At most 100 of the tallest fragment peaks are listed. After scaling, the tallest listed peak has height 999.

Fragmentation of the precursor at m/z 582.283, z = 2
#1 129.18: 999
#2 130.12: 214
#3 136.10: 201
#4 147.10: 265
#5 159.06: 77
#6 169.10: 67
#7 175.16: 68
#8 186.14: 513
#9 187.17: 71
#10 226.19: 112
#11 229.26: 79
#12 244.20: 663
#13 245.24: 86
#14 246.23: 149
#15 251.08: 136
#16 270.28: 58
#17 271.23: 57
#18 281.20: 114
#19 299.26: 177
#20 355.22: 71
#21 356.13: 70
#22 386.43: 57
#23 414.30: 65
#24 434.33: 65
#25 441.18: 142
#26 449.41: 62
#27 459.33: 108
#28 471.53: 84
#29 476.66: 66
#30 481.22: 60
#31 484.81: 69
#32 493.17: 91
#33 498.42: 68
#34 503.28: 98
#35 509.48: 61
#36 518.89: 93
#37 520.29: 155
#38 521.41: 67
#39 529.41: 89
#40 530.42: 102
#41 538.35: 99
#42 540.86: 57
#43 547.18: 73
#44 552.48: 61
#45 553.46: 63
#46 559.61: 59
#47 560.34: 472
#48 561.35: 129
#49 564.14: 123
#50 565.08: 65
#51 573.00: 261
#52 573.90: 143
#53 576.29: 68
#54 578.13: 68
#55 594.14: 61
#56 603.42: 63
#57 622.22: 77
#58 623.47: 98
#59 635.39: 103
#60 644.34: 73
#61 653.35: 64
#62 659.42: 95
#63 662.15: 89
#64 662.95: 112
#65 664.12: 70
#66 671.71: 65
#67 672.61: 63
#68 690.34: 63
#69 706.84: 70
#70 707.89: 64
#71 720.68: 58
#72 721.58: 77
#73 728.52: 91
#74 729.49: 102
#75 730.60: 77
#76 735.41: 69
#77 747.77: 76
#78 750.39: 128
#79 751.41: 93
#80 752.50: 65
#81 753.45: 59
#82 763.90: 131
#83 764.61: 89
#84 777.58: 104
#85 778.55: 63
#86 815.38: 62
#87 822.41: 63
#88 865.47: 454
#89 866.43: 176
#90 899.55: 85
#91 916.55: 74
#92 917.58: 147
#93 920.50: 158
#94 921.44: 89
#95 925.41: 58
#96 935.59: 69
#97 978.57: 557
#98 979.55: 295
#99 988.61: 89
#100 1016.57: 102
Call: GKIDN(+0.98)DFEPK
Probability correct: 0.99
Alternative assignments: nothing close
Molecular formula: C51H78N12O19
Theoretical neutral mass: 1162.5506 Da
Share of listed intensity explained: 44%
Order not shown by the fragments: G1-K2, F7-E8
Ion assignments: 129.18 (y_1-H2O), 147.10 (y_1), 169.10 (b_2-NH3), 186.14 (b_2), 226.19 (y_2-H2O), 244.20 (y_2), 281.20 (b_3-H2O), 299.26 (b_3), 355.22 (y_3-H2O), 414.30 (b_4), 503.28 (y_4-NH3), 520.29 (y_4), 521.41 (y_4 M+1), 529.41 (b_5), 635.39 (y_5), 644.34 (b_6), 750.39 (y_6), 865.47 (y_7), 866.43 (y_7 M+1), 920.50 (b_8), 921.44 (b_8 M+1), 978.57 (y_8), 979.55 (y_8 M+1)

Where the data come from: The protease here was trypsin. The measurements used Orbitrap Fusion as the mass spectrometer and HCD for fragmentation. Fragment masses are of low resolution, good to about 0.5 m/z.